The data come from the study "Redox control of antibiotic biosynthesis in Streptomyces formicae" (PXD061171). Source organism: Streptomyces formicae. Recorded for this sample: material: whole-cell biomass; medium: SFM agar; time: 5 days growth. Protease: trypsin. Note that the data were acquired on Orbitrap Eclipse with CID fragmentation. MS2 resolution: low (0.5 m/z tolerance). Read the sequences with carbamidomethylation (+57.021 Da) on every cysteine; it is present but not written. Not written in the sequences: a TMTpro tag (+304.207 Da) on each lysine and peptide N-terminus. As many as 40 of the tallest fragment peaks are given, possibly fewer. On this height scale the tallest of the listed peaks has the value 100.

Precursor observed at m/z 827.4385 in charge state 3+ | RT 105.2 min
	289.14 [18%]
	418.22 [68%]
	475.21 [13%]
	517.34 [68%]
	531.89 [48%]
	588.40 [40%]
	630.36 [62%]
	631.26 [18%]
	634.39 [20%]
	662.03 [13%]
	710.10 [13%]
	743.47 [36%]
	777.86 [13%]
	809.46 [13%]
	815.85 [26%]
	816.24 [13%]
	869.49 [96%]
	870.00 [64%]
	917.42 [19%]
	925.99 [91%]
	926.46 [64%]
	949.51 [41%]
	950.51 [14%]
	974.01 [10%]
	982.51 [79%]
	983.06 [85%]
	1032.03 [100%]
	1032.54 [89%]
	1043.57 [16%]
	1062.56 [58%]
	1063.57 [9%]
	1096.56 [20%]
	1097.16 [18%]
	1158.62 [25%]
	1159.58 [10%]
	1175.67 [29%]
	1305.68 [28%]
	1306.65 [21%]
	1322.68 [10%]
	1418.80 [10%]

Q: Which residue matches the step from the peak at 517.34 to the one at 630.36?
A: The match is leucine or isoleucine (L/I): gap 113.02, residue mass 113.08.

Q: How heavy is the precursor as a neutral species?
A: The expression (m/z − 1.00728) × 3 evaluates to 2479.294 Da.

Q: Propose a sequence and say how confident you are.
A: TIDEEGILFDNWLLVEGGR (confidence 99%)

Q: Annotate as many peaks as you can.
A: 1032.03 = b_15^2+ | 869.49 = b_12^2+ | 925.99 = b_13^2+ | 982.51 = b_14^2+ | 418.22 = y_4 | 517.34 = y_5 | 630.36 = y_6 | 1062.56 = b_7 | 531.89 = b_7^2+ | 949.51 = b_6 | 588.40 = b_8^2+ | 743.47 = y_7 | 1175.67 = b_8 | 1305.68 = y_11 | 1158.62 = y_10 | 1306.65 = y_11 13C | 634.39 = b_3 | 1096.56 = b_16^2+ | 289.14 = y_3 | 631.26 = y_6 13C | 1043.57 = y_9 | 950.51 = b_6 13C | 662.03 = b_9^2+ | 710.10 = y_12^2+ | 1418.80 = y_12 | 1322.68 = b_9 | 974.01 = b_14-18^2+ or b_14-17^2+ | 1159.58 = y_10 13C | 1063.57 = b_7 13C

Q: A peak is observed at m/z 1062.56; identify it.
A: The annotation at m/z 1062.56 is b_7, which stands for the first 7 residues (TIDEEGI), charge 1+.

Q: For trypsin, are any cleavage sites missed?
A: None were missed.

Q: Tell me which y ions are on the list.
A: y3, y4, y5, y6, y7, y9, y10, y11 and y12.

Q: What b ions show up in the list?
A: b3, b6, b7, b8, b9, b12, b13, b14, b15 and b16.